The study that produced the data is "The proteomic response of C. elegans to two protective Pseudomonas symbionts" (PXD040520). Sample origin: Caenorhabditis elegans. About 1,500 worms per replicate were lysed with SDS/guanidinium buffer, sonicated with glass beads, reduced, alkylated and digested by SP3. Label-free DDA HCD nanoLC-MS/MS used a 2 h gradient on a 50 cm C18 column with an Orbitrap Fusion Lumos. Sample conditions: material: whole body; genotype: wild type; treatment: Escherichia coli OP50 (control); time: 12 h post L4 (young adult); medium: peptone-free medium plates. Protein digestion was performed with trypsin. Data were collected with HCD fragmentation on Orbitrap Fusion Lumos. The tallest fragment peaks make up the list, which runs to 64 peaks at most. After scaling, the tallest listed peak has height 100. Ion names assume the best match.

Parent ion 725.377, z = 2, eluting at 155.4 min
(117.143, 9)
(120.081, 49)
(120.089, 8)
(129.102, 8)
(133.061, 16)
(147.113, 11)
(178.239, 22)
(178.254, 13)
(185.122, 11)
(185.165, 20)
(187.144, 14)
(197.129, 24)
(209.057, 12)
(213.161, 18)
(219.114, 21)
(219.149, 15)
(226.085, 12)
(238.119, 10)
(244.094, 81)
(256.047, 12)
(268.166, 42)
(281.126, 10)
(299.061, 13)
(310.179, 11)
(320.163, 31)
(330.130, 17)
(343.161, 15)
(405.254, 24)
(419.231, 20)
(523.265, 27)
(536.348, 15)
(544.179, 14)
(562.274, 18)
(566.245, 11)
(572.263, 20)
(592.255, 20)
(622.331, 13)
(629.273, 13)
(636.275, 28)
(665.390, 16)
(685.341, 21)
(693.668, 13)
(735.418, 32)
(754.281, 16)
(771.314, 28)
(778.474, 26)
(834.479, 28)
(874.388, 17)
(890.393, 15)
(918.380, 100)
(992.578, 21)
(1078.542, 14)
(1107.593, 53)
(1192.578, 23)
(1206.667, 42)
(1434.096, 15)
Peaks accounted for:
ion	m/z
y1	147.113
y2	310.179
y4	536.348
y5	665.390
y6	778.474
y8	992.578
y9	1107.593
y10	1206.667
b2	244.094
b3	343.161
y1-H2O	129.102
y3-H2O	405.254
b2-H2O	226.085
VDD internal	330.130
ID: DQVDDVIELLYK
Confidence: 0.99
Other candidates: none found
PTMs: none | Molecular formula: C65H104N14O23 | Theoretical neutral mass: 1448.7399 Da | Matched intensity: 29% | Backbone bonds with an ion: 8 of 11 | Precursor neutral mass: 1448.739 Da | Residues the ladder does not order: D1-Q2, D5-V6